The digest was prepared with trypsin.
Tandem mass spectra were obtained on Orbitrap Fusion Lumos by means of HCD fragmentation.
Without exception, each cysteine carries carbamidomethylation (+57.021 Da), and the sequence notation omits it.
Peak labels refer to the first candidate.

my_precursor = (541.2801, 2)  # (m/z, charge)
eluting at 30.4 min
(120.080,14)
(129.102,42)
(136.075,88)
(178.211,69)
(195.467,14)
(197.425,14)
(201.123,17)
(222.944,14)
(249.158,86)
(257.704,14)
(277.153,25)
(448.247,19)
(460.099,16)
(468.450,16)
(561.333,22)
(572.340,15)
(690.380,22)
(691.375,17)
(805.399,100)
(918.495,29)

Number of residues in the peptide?
9 residues in total.

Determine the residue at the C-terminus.
R, arginine.

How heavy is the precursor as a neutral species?
Multiplying (m/z − 1.00728) by 2 gives a neutral mass of 1080.546 Da.

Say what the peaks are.
448.25 = y4 | 561.33 = y5 | 690.38 = y6 | 805.40 = y7 | 918.50 = y8 | 277.15 = b2 | 249.16 = a2 | 136.08 = imm. Y

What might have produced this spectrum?
YLDELATTR - 0.99

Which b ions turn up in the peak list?
b2.

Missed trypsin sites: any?
Zero.

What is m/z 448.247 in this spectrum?
Peak m/z 448.247 -> y4: the last 4 residues (ATTR), charge 1+.